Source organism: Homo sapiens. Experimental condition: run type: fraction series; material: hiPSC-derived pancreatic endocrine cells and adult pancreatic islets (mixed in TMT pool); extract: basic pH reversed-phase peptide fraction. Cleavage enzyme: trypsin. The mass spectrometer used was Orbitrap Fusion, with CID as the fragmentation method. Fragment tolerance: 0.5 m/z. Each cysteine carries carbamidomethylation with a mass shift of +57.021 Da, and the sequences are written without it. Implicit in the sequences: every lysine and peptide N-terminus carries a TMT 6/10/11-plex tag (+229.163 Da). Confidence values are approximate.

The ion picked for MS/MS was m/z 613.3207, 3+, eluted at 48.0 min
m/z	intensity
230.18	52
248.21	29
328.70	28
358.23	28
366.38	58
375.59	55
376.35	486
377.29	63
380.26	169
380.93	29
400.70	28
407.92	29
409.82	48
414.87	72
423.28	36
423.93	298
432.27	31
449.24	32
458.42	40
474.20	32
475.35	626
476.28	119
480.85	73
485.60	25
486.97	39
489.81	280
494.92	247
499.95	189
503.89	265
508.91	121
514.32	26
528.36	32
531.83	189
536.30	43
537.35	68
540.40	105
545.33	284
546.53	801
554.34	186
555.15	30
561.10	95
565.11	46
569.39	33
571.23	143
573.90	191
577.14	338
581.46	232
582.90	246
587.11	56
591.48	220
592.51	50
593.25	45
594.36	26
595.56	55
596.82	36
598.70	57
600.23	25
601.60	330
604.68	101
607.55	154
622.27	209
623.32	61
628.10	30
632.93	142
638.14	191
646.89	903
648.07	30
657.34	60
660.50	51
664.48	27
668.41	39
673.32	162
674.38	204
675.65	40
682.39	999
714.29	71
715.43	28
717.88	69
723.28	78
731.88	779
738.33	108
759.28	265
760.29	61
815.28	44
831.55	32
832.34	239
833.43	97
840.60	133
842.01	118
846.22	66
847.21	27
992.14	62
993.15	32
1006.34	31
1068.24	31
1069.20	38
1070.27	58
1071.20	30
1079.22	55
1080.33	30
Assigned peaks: y10++ or b10++ = 682.39; b9++ = 646.89; y3 = 546.53; b11++ = 731.88; y2 = 475.35; y1 = 376.35; b5++ = 423.93; b7-H2O++ = 545.33; b6++ = 503.89; b4 = 759.28; b6-H2O++ = 494.92; b8++ = 582.90; y6 = 832.34; b3 = 622.27; y4 = 674.38; b8-H2O++ = 573.90; b7++ = 554.34; b4++ = 380.26; b10-H2O++ or y10-H2O++ = 673.32; parent-H2O+++ = 607.55; y2 13C = 476.28; y8++ = 540.40; y6 13C = 833.43; y1 13C = 377.29; b4 13C = 760.29; b3 13C = 623.32; b6 = 1006.34
Peptide call: NMFHSCTGQAVK (confident)
Mods: only the fixed ones
Chemical formula: C73[13C]8H130N20[15N]2O22S2
Monoisotopic mass: 1836.9381 Da
Error: +1.2 ppm
Share of listed intensity explained: 61%
Protein match: Small subunit processome component 20 homolog (UTP20, O75691)
Protein positions: 237-248
Taxon: Homo sapiens
Measured neutral mass: 1836.940 Da
Order not shown by the fragments: N1-F3